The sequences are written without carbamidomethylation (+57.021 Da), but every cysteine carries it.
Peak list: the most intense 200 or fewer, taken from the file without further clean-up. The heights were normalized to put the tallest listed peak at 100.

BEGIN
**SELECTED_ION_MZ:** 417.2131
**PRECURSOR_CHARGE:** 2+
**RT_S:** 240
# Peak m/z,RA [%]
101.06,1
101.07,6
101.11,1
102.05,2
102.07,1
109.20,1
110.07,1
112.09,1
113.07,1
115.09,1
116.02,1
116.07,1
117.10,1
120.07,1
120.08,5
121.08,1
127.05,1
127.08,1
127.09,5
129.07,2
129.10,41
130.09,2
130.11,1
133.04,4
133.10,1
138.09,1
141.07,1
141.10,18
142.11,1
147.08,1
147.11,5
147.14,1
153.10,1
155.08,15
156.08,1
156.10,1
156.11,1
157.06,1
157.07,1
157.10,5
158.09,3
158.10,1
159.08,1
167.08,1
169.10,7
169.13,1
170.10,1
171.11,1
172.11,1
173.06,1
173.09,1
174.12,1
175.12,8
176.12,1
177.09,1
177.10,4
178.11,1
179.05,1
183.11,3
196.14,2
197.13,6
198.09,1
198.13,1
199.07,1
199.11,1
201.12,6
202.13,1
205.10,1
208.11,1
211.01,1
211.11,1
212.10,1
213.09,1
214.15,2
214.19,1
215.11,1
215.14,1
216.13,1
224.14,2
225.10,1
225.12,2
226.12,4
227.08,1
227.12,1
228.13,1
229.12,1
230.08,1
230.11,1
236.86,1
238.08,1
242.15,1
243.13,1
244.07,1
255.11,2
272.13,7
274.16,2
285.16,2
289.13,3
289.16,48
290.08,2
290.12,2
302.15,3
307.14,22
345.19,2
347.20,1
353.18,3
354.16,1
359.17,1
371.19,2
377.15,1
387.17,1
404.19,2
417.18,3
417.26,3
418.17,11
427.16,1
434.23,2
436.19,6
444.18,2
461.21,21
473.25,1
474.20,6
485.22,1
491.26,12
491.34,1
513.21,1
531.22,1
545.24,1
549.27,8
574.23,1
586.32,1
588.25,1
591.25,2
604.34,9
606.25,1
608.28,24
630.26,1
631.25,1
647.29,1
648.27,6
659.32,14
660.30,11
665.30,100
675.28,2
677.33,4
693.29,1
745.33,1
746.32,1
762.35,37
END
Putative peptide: GVQLECK - 0.98
Modified residues: only the fixed ones; Calculated mass: 832.4113 Da; Error: +0.4 ppm; Explained intensity: 26%; Backbone bonds with an ion: 5 of 6; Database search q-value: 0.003; Order taken from the database: G1-V2
Fragment ions:
m/z 101.07: imm. Q
m/z 101.11: imm. K
m/z 102.05: imm. E
m/z 102.07: imm. Q iso1
m/z 129.10: a(2)
m/z 130.09: y(1)-NH3
m/z 130.11: a(2) iso1
m/z 133.04: imm. C(cam)
m/z 147.11: y(1)
m/z 157.10: b(2)
m/z 285.16: b(3)
m/z 289.13: y(2)-H2O
m/z 290.12: y(2)-NH3
m/z 307.14: y(2)
m/z 353.18: internal-QLE-H2O
m/z 371.19: internal-QLE
m/z 418.17: y(3)-H2O
m/z 436.19: y(3)
m/z 531.22: internal-QLEC
m/z 549.27: y(4)
m/z 659.32: y(5)-H2O
m/z 660.30: y(5)-NH3
m/z 677.33: y(5)

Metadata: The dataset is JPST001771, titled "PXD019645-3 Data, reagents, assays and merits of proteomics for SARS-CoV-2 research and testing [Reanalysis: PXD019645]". The sample: material: cells. The proteins underwent trypsin digestion. Run on Orbitrap Fusion Lumos.